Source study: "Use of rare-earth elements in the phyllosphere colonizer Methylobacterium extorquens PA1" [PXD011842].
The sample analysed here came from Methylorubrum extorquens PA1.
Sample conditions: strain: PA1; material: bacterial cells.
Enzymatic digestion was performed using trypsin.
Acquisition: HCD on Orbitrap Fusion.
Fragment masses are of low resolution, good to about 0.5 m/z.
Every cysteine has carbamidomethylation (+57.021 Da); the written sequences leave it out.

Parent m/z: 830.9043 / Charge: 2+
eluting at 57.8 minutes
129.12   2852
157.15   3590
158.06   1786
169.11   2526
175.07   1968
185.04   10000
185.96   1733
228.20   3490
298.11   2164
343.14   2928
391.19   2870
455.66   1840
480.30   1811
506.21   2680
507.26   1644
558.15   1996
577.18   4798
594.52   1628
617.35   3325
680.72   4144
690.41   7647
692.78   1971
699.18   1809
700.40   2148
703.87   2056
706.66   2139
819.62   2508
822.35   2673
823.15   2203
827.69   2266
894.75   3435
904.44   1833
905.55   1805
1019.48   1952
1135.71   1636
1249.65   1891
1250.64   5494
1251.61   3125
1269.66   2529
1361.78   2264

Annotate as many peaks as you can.
a2 at 157.15, y1 at 175.07, b2 at 185.04, y3 at 391.19, y4 at 506.21, y5 at 577.18, y6 at 690.41, y8 at 904.44, y9 at 1019.48, y11 at 1249.65

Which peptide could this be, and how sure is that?
ALVQDDDTILADSER, probability 99%